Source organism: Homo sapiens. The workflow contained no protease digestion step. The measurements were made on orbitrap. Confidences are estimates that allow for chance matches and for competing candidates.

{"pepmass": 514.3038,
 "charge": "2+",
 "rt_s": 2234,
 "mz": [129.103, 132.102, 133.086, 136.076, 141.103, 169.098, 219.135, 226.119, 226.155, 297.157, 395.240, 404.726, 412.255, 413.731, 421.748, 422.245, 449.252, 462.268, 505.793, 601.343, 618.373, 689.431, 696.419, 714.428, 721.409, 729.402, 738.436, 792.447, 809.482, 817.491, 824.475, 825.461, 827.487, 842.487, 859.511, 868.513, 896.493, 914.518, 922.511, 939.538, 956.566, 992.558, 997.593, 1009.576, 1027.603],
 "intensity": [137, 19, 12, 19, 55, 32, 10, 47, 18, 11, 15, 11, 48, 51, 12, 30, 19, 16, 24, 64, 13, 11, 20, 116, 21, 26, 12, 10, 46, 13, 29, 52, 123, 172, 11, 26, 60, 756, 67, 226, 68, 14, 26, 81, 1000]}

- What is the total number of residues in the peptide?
  Its length is 9 residues.

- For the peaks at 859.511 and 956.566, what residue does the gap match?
  A gap of 97.055 fits proline (P), residue mass 97.053.

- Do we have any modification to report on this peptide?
  No modification to report.

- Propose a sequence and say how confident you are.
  {"APQIRSRSL": "confident, 99%"}

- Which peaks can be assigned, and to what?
  132.102: y1 | 141.103: a2 | 169.098: b2 | 219.135: y2 | 297.157: b3 | 421.748: y7-NH3++ | 462.268: y4 | 505.793: precursor-NH3++ | 601.343: y5-NH3 | 618.373: y5 | 714.428: y6-NH3 | 738.436: int. PQIRSR | 792.447: b7-NH3 | 809.482: b7 | 842.487: y7-NH3 | 859.511: y7 | 939.538: y8-NH3 | 956.566: y8 | 1027.603: precursor